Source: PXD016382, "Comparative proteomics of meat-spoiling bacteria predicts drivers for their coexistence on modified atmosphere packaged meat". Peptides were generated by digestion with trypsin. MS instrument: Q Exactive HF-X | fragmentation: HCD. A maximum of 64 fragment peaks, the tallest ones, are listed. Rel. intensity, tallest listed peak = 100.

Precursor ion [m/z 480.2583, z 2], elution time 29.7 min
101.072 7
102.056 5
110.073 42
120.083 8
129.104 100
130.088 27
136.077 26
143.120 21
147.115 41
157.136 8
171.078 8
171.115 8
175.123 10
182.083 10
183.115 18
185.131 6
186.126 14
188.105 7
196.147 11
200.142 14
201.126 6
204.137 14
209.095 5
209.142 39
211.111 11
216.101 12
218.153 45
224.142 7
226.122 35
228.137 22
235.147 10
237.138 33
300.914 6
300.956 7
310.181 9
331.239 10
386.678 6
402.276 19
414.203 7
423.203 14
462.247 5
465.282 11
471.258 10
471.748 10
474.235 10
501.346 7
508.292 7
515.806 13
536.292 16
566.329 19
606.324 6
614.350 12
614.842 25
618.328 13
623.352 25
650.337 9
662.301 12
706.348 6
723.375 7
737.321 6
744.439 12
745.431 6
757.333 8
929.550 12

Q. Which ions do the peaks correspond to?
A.
- 182.083: y1+ +Y
- 310.181: y2+ +K
- 723.375: y6+
- 237.138: b2+ +HV
- 423.203: b4+ +AD
- 536.292: b5+ +L
- 650.337: b6+ +N
- 706.348: y6-NH3+
- 209.142: a2+
- 508.292: a5+
- 471.258: precursor-H2O++
- 471.748: precursor-NH3++
- 414.203: internal ADLN
- 110.073: H immonium
- 136.077: Y immonium

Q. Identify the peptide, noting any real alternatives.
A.
1) HVADLNKY, probability 0.99

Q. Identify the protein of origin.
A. Uncharacterized protein (KII88_07160, A0AB35G0Q4, Leuconostoc gelidum), residues 78 to 85 (shared; other genes: 1).